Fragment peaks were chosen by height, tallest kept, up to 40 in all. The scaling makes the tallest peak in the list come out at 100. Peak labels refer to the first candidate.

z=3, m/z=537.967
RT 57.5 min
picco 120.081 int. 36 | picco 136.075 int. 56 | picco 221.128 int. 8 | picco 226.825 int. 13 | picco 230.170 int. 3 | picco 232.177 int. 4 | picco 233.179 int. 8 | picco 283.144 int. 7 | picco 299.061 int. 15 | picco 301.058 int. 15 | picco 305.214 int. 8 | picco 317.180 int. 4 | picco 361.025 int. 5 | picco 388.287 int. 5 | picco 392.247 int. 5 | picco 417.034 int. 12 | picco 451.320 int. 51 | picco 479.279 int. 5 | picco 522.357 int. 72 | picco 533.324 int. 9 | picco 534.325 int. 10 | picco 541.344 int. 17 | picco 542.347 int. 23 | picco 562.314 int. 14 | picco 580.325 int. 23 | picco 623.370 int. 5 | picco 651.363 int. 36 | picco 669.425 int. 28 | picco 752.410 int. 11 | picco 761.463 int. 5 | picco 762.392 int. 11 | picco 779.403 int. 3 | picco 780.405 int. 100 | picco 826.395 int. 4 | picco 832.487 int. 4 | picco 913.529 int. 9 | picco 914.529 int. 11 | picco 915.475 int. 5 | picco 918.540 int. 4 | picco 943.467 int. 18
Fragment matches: 120.081 is immonium F, 136.075 is immonium Y, 305.214 is intact tag, 392.247 is b1, 451.320 is y1, 479.279 is b2, 522.357 is y2, 562.314 is b3-H2O, 580.325 is b3, 623.370 is a4, 651.363 is b4, 669.425 is y3, 752.410 is a5, 762.392 is b5-H2O, 780.405 is b5, 832.487 is y4, 915.475 is a6, 943.467 is b6
Call: [TMTpro]-SSTAEYFAK[TMTpro]
Match confidence: 99%
Modified residues: a TMTpro tag on the N-terminus and a TMTpro tag on K9
Formula: C61[13C]14H116N12[15N]4O22
Explained intensity: 71%
Cleavages seen: 8 of 8
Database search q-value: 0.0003
Organism: Bdellovibrio bacteriovorus
Observed mass: 1610.879 Da
Stretches of unproven order: none

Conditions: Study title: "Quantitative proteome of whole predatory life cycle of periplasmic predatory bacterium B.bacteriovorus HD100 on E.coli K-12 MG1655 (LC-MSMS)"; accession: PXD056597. Sampled organism(s): Bdellovibrio bacteriovorus HD100. Experimental condition: strain: HD100 and K-12 MG1655; material: cell pellet; genotype: wild type; medium: Ca/HEPES buffer. Digested with trypsin. What were the spectra measured on? Orbitrap Fusion Lumos.